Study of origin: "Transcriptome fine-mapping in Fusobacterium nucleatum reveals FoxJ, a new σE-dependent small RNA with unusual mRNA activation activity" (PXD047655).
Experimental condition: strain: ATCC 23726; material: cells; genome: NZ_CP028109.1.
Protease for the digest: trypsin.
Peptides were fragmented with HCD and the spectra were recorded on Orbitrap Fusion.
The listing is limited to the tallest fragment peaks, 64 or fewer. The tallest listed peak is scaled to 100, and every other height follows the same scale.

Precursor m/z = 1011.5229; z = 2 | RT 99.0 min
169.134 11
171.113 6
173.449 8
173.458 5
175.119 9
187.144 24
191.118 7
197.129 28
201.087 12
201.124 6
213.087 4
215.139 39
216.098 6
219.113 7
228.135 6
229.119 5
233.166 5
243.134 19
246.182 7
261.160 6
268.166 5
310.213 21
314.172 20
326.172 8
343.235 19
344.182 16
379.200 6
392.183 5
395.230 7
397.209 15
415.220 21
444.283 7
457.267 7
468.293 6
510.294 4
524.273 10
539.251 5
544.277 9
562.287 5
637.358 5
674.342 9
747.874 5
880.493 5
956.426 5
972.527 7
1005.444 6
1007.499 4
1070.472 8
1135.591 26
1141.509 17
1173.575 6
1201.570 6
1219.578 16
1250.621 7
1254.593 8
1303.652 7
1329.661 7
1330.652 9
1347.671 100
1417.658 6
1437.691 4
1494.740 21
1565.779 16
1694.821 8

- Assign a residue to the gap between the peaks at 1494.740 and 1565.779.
  The gap amounts to 71.039; the matching residue is alanine (A) at residue mass 71.037.

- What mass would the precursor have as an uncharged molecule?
  It is 2021.031 Da, since (m/z − 1.00728) × 2 gives that value.

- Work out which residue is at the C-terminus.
  K, that is, lysine.

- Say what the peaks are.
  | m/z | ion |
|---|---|
| 246.182 | y2 |
| 343.235 | y3 |
| 444.283 | y4 |
| 972.527 | y8 |
| 1135.591 | y9 |
| 1250.621 | y10 |
| 1347.671 | y11 |
| 674.342 | y11++ |
| 1494.740 | y12 |
| 747.874 | y12++ |
| 1565.779 | y13 |
| 1694.821 | y14 |
| 215.139 | b2 |
| 457.267 | b4 |
| 1329.661 | y11-H2O |
| 1330.652 | y11-NH3 |
| 197.129 | b2-H2O |
| 310.213 | b3-H2O |
| 510.294 | b5-H2O |
| 187.144 | a2 |
| 191.118 | int. AF-CO |
| 201.087 | int. EA |
| 213.087 | int. PD |
| 219.113 | int. AF |
| 243.134 | int. LE |
| 314.172 | int. LEA |
| 326.172 | int. TLE-H2O |
| 344.182 | int. TLE |
| 415.220 | int. TLEA |

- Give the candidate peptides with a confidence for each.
  1. ITLEAFPDYWRGETPVK, probability 0.99